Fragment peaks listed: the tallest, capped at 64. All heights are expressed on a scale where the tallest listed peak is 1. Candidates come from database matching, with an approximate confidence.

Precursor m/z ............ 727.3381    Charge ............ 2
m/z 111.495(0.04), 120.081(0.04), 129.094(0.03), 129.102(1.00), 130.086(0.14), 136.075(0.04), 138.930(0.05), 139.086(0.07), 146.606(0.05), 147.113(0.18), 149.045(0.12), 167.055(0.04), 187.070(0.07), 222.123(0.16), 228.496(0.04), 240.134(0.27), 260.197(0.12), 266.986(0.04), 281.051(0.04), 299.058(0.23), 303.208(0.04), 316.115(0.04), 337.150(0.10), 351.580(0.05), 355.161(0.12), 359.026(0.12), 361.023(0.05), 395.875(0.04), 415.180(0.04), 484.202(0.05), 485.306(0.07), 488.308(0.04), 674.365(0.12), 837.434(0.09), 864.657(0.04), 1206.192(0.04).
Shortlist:
* EKDEDYGEEVIK - 90%
Modified residues: none | Monoisotopic mass: 1452.6620 Da | Cleavages seen: 5 of 11 | Protein's organism: Priestia megaterium | Measured neutral mass: 1452.662 Da | Stretches of unproven order: E1-D5, G7-E8, E9-V10
Peak labels:
147.113 → y1
260.197 → y2
488.308 → y4
674.365 → y6
837.434 → y7
129.102 → y1-H2O
130.086 → y1-NH3
240.134 → b2-H2O
355.161 → b3-H2O
484.202 → b4-H2O
316.115 → internal-GEE
415.180 → internal-GEEV
136.075 → imm Y

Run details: Species of origin: Priestia megaterium NBRC 15308 = ATCC 14581. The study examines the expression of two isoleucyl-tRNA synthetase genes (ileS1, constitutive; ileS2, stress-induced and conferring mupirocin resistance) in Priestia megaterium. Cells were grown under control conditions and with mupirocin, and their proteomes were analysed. Recorded for this sample: strain: NBRC 15308 (ATCC 14581). Enzyme used for proteolysis: trypsin. Which instrument? Q Exactive.